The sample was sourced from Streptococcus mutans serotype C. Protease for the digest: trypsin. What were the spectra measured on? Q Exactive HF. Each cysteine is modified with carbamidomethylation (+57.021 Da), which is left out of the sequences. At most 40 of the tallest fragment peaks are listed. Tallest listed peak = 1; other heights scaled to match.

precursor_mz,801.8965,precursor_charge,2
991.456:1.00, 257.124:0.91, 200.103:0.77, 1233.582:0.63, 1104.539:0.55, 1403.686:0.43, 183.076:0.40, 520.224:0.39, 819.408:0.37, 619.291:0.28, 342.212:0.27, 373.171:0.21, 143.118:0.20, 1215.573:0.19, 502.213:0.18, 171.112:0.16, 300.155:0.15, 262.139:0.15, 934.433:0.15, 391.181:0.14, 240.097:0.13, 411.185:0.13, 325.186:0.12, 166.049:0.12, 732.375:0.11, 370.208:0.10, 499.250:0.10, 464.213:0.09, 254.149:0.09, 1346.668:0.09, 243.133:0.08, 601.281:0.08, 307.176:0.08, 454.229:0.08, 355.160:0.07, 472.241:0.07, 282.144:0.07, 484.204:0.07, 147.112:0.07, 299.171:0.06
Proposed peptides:
1. AQGIEIGDSLVEEDK (0.99)
Mods: none
Theoretical neutral mass: 1601.7784 Da
Matched intensity: 90%
Bonds covered: 13 of 14
Source protein: Phosphoglycerate kinase (pgk, Q8DVV2)
Protein's organism: Streptococcus mutans
Order not shown by the fragments: A1-Q2
Peak labels: y1 +K (147.11) | y2 +D (262.14) | y3 +E (391.18) | y4 +E (520.22) | y5 +V (619.29) | y6 +L (732.38) | y7 +S (819.41) | y8 +D (934.43) | y9 +G (991.46) | y10 +I (1104.54) | y11 +E (1233.58) | y12 +I (1346.67) | y13 +G (1403.69) | b2 +AQ (200.10) | b3 +G (257.12) | b4 +I (370.21) | b5 +E (499.25) | y3-H2O (373.17) | y4-H2O (502.21) | y5-H2O (601.28) | y11-H2O (1215.57) | b2-NH3 (183.08) | b3-NH3 (240.10) | a4 (342.21) | internal GI-CO (143.12) | internal GI (171.11) | internal IE (243.13) | internal GIE-H2O (282.14) | internal QGI (299.17) | internal GIE (300.16)